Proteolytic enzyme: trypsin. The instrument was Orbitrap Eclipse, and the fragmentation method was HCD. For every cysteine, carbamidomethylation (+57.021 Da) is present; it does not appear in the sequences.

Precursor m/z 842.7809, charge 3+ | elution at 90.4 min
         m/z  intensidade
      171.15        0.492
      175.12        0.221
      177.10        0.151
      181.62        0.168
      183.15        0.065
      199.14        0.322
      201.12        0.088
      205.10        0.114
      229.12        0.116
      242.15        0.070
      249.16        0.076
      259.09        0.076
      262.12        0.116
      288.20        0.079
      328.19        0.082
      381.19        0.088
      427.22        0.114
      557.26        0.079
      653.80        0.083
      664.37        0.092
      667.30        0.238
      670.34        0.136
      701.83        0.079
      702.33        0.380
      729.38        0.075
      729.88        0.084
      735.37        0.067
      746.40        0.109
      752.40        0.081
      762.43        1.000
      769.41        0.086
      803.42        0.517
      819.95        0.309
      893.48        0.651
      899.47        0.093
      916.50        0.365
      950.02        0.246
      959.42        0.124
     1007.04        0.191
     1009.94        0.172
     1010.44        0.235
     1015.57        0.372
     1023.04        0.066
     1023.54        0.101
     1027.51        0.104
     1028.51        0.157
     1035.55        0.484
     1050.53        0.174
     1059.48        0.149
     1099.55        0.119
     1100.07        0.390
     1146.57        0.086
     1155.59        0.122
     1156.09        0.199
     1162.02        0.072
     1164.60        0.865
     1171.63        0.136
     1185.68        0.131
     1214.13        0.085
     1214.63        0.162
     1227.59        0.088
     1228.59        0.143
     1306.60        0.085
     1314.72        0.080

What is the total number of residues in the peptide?
It has 23 residues.

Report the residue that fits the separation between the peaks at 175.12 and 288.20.
gap=113.08; residue=leucine or isoleucine (L/I); residue mass=113.08

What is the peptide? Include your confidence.
1. VVEEGNLFDPVRPSLGSELEALR - high, 99%

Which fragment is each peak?
762.43	y14^2
1164.60	y21^2
893.48	y16^2
171.15	a2
1035.55	y19^2
1100.07	y20^2
199.14	b2
819.95	y15^2
950.02	y17^2
175.12	y1
1156.09	y21-NH3^2
1007.04	y18^2
1214.63	y22^2+i
1171.63	y11
1155.59	y21-H2O^2
229.12	internal-VE
664.37	y12^2
201.12	internal-SL
1214.13	y22^2
328.19	b3
288.20	y2
259.09	internal-EE

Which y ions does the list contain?
y1, y2, y11, y12, y14, y15, y16, y17, y18, y19, y20, y21 and y22.

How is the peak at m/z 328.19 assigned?
m/z 328.19 corresponds to b3, i.e. the first 3 residues (VVE), charge 1+.

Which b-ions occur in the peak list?
b2 and b3.